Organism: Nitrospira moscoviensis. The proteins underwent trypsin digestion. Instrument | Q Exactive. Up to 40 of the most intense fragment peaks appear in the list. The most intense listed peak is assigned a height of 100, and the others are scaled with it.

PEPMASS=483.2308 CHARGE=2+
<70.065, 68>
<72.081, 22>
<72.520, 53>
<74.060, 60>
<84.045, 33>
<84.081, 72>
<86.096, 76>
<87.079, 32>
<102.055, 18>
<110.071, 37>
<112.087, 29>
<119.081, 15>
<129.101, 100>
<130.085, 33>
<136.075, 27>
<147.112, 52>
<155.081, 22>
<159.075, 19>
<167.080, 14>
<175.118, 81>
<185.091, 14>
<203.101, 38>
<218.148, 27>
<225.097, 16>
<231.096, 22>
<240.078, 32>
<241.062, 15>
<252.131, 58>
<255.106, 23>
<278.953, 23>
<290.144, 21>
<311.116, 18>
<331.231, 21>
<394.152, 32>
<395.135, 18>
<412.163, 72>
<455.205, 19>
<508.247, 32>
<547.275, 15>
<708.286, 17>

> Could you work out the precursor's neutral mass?
(m/z − 1.00728) × 2 = 964.447 Da.

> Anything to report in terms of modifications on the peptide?
Modified: yes (oxidation on M3).

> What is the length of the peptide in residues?
Its length is 8 residues.

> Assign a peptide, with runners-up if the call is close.
- TEM(ox)QELAK | 95%

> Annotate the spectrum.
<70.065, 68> unknown
<72.081, 22> unknown
<72.520, 53> unknown
<74.060, 60> a1+
<84.045, 33> Imm-E-H2O
<84.081, 72> Imm-K-NH3
<86.096, 76> Imm-L/I
<87.079, 32> unknown
<102.055, 18> Imm-E
<110.071, 37> unknown
<112.087, 29> unknown
<119.081, 15> unknown
<129.101, 100> y1-H2O+
<130.085, 33> y1-NH3+
<136.075, 27> unknown
<147.112, 52> y1+
<155.081, 22> unknown
<159.075, 19> unknown
<167.080, 14> unknown
<175.118, 81> unknown
<185.091, 14> unknown
<203.101, 38> a2+
<218.148, 27> y2+
<225.097, 16> unknown
<231.096, 22> b2+
<240.078, 32> unknown
<241.062, 15> unknown
<252.131, 58> unknown
<255.106, 23> unknown
<278.953, 23> unknown
<290.144, 21> unknown
<311.116, 18> unknown
<331.231, 21> y3+
<394.152, 32> unknown
<395.135, 18> unknown
<412.163, 72> unknown
<455.205, 19> unknown
<508.247, 32> unknown
<547.275, 15> unknown
<708.286, 17> unknown

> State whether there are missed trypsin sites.
None.

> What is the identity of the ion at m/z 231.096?
The signal at m/z 231.096 corresponds to b2+, namely the first 2 residues (TE), charge 1+.